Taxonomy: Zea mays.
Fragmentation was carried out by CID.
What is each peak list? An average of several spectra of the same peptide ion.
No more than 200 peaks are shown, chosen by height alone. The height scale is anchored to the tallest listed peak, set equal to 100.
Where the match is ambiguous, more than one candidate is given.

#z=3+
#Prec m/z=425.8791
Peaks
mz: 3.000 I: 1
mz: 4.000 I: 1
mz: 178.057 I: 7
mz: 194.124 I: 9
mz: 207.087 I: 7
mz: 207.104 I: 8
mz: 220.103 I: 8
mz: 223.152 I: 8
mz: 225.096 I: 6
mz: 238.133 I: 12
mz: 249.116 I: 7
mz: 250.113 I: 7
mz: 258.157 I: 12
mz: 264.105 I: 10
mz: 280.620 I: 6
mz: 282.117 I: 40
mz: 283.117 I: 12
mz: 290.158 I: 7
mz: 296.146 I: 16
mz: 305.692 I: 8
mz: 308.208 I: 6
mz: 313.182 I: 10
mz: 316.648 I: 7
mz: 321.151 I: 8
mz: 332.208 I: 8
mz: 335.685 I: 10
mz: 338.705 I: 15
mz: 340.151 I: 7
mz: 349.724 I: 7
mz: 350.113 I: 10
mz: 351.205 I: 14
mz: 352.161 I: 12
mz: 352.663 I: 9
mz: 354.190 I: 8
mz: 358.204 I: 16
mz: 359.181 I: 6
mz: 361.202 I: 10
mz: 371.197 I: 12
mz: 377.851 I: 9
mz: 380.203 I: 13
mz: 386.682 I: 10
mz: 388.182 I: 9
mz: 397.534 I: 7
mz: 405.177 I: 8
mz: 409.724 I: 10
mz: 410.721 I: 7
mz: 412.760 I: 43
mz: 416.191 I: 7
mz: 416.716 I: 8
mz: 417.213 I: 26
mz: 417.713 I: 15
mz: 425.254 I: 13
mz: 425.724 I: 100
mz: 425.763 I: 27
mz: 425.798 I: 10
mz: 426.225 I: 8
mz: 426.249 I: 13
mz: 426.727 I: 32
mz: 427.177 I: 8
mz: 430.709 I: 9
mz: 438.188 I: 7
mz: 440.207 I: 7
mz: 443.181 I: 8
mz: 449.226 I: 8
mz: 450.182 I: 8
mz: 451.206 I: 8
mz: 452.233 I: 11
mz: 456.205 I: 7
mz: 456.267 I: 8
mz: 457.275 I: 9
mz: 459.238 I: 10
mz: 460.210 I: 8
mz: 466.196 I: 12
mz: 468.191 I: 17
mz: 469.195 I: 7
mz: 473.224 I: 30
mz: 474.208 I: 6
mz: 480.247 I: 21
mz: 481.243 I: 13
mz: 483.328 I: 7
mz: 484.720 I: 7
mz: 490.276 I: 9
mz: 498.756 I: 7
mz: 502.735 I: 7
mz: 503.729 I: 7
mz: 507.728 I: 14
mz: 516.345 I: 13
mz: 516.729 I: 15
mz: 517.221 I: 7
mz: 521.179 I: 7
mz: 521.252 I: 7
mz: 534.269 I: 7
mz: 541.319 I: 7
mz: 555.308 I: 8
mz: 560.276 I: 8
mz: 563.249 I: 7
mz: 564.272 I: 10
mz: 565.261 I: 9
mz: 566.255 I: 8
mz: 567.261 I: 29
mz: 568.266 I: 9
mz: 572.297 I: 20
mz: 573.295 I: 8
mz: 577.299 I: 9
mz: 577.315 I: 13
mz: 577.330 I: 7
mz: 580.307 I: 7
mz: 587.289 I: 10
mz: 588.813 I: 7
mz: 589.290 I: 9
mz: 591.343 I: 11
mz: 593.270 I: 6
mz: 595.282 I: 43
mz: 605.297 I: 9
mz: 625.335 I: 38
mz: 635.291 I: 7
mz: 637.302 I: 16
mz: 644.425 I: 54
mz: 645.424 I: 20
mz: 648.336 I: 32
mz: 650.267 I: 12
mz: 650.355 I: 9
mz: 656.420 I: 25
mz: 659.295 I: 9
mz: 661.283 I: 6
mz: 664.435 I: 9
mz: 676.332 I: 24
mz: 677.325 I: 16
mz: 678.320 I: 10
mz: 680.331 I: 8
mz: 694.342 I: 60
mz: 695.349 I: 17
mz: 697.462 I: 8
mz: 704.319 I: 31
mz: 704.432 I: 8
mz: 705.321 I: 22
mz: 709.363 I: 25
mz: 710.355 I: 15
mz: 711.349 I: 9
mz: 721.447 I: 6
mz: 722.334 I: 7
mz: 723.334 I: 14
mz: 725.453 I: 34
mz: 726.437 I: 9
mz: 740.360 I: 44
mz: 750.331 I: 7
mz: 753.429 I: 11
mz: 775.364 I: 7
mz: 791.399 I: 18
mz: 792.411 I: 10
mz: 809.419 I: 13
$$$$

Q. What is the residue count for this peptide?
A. Length: 11 residues.

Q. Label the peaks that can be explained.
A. 358.204 (y3), 473.224 (y4), 572.297 (y5), 709.363 (y6), 377.851 (y9(3+)), 282.117 (b3), 468.191 (b4), 567.261 (b5), 704.319 (b6), 516.729 (b9(2+)), 565.261 (b10(2+)), 456.205 (y4-17), 791.399 (y7-17), 264.105 (b3-18), 450.182 (b4-18), 507.728 (b9-18(2+)), 676.332 (a6), 283.117 (b3 isotope), 469.195 (b4 isotope), 568.266 (b5 isotope), 573.295 (y5 isotope), 677.325 (a6 isotope), 678.320 (a6 2nd isotope), 705.321 (b6 isotope), 710.355 (y6 isotope), 711.349 (y6 2nd isotope), 792.411 (y7-17 isotope)

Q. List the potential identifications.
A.
1) SGHWVHVDNPK | 99%